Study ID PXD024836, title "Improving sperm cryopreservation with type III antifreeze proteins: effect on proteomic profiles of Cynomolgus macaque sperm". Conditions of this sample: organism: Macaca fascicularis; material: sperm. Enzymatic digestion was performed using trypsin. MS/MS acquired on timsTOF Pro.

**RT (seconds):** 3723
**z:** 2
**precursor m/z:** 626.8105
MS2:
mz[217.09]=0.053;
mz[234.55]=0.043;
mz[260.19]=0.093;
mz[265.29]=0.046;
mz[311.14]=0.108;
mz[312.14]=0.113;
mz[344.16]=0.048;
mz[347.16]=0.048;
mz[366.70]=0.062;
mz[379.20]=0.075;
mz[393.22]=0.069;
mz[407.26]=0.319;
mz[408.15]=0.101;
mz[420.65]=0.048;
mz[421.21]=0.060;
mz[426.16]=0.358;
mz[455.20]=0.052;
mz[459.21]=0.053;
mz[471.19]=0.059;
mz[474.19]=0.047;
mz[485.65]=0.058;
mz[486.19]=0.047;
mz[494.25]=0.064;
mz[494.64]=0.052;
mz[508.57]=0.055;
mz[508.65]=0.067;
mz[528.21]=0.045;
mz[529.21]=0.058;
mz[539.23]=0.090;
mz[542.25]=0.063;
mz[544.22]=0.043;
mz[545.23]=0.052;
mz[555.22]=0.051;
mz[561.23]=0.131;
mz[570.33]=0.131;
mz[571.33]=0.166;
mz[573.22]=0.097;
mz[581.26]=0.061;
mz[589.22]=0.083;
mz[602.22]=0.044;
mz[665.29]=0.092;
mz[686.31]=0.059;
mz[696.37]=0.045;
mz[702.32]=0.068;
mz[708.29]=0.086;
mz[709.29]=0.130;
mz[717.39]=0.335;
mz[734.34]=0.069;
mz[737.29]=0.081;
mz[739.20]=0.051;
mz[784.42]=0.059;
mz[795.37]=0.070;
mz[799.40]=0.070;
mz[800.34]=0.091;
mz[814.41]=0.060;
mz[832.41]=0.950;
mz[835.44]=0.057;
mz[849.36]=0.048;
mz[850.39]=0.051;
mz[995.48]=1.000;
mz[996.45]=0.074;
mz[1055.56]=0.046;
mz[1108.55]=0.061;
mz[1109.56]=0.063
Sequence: GSIYDFYFIK
Estimated probability: 50%
Other possibilities: GSIYDFYFLK 50%
Mass alone cannot separate the I and L versions.
Measured neutral mass: 1251.606 Da
Assignments under the best match:
mz,ion
260.19,y2
311.14,internal FY
407.26,y3
421.21,b4
426.16,internal YDF
570.33,y4
573.22,internal DFYF
589.22,internal YDFY
665.29,b6-18
717.39,y5
814.41,y6-18
832.41,y6
995.48,y7
1108.55,y8
1109.56,y8 iso1